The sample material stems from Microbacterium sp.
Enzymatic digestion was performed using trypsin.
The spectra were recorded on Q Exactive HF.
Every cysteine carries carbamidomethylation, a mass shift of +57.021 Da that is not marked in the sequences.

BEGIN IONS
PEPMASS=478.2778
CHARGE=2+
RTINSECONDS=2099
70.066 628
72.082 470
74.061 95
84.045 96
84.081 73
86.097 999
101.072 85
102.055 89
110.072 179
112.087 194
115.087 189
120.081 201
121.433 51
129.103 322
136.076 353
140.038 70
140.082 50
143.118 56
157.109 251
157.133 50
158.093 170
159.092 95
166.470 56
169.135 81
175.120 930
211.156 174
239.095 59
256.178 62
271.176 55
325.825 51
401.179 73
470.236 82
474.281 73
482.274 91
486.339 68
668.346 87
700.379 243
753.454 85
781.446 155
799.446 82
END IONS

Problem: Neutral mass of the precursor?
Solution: Computed: 954.541 Da. Method: (m/z − 1.00728) × 2.

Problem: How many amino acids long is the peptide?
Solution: The peptide has 7 residues.

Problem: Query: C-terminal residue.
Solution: The residue is arginine (R).

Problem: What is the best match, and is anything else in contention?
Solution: {"RVPEWLR": "99%"}

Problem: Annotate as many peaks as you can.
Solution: 86.10 L/I immonium, 175.12 y1, 70.07 P immonium, 72.08 V immonium, 157.11 y1-H2O, 700.38 y5, 112.09 R-NH3 immonium, 158.09 y1-NH3, 781.45 b6, 84.05 E-H2O immonium, 159.09 W immonium, 482.27 b4, 102.06 E immonium, 668.35 b5, 799.45 y6, 474.28 y3, 256.18 b2, 271.18 y2-NH3

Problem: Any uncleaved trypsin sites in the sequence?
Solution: Yes, 1; the enzyme did not cut after R1.

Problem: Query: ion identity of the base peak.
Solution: Ion: L/I immonium. m/z: 86.097. Corresponds to the immonium ion of leucine or isoleucine.

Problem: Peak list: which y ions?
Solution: y1, y3, y5 and y6.